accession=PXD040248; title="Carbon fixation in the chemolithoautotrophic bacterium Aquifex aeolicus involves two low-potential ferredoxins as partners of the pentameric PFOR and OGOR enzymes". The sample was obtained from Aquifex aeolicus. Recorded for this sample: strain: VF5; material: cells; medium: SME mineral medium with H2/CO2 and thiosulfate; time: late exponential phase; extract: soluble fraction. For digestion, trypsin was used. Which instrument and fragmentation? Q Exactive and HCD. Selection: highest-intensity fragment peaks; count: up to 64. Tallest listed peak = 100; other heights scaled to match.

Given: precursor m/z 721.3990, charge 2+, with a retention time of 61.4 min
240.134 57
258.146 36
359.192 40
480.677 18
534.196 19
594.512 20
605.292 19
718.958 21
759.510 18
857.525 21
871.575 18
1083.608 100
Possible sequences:
* EKTPEAVQVLAEK	90%
Calculated monoisotopic mass: 1440.7824 Da; Precursor error: +0.7 ppm; Protein match: Uncharacterized protein aq_1873 (aq_1873, O67720); Position in protein: 319-331; Organism: Aquifex aeolicus; Precursor neutral mass: 1440.783 Da; Order not shown by the fragments: E1-K2, P4-E5, A6-K13
Fragment annotation:
- b2-H2O, 240.13
- b2, 258.15
- b3, 359.19
- y8, 857.53
- y10, 1083.61